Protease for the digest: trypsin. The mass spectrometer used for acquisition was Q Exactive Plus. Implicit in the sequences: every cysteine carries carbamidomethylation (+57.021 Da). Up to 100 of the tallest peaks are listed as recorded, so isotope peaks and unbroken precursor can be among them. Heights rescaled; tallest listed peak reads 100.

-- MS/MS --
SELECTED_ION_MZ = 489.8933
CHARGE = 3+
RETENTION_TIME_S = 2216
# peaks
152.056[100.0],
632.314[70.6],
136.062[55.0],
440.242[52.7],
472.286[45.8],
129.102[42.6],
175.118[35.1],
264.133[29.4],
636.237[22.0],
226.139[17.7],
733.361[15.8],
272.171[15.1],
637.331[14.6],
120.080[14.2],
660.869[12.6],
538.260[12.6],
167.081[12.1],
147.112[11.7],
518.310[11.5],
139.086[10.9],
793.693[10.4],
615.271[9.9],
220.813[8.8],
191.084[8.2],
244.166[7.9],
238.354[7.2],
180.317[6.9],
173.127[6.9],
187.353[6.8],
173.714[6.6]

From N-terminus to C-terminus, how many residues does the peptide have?
13 amino acid residues.

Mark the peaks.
[(175.118, "y(1)"), (272.171, "y(2)"), (472.286, "y(4)"), (632.314, "y(5)"), (733.361, "y(6)"), (538.260, "y(10)++"), (636.237, "b(6)"), (637.331, "b(7)-H3PO4")]

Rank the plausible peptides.
KS(+79.97)PGADVTCSLPR
Reliability: 0.99
Other candidates: -